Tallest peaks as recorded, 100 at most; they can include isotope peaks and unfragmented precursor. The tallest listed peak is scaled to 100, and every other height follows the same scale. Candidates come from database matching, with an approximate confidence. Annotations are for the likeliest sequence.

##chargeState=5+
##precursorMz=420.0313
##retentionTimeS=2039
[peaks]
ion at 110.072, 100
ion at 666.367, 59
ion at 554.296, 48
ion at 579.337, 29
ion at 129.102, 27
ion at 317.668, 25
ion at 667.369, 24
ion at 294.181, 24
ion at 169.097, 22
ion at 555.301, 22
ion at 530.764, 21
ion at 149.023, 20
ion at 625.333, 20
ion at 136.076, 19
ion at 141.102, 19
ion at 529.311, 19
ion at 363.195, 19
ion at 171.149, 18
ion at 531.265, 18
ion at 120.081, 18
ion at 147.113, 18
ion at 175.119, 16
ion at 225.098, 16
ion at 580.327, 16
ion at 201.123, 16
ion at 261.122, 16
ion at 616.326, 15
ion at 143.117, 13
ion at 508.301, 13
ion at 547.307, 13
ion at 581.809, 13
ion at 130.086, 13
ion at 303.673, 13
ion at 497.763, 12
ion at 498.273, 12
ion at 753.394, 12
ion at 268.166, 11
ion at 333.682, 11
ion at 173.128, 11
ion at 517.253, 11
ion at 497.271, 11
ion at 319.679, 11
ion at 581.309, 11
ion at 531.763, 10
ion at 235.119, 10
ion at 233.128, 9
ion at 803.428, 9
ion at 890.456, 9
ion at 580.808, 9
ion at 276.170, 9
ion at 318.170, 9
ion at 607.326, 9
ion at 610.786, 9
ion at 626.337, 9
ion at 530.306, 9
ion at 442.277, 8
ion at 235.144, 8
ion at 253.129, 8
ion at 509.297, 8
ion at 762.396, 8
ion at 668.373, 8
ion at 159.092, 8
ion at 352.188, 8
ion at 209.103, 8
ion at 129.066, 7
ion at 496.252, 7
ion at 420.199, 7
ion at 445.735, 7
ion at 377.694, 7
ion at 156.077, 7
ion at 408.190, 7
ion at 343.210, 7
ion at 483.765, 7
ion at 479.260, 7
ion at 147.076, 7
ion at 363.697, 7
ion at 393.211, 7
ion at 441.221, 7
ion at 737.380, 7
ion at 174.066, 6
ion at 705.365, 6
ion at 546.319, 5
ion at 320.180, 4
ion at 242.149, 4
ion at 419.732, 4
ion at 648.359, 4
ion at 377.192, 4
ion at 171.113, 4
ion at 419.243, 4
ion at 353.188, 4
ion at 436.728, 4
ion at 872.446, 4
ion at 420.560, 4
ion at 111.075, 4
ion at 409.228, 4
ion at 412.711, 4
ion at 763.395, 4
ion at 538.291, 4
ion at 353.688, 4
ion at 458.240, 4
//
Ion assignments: imm. H at 110.07, imm. H iso1 at 111.08, y1 at 156.08, imm. W at 159.09, a2 at 173.13, b2 at 201.12, y2-H2O at 235.12, internal AGL at 242.15, y2 at 253.13, y6 2+ at 333.68, y7-H2O 2+ at 393.21, y3 at 409.23, y8-H2O 2+ at 436.73, y8 2+ at 445.74, b9 2+ at 497.76, y4 at 508.30, internal SSWR at 517.25, b10 2+ at 554.30, y5 at 579.34, y11 2+ at 580.33, y12-NH3 2+ at 607.33, y6-H2O at 648.36, y6 at 666.37, y6 iso1 at 667.37, y6 iso2 at 668.37, y7 at 803.43, y8-H2O at 872.45, y8 at 890.46
Ranking: {"LSSWRVHAGLVSHSAVRPH": "almost certain, 99%"}
PTMs: none
Theoretical neutral mass: 2095.1188 Da
Bonds covered: 12 of 18
Neutral mass: 2095.120 Da
Order not fixed by the main ion series: L1-S2, S3-A8

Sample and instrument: Organism of origin: Homo sapiens. Fragmentation | HCD.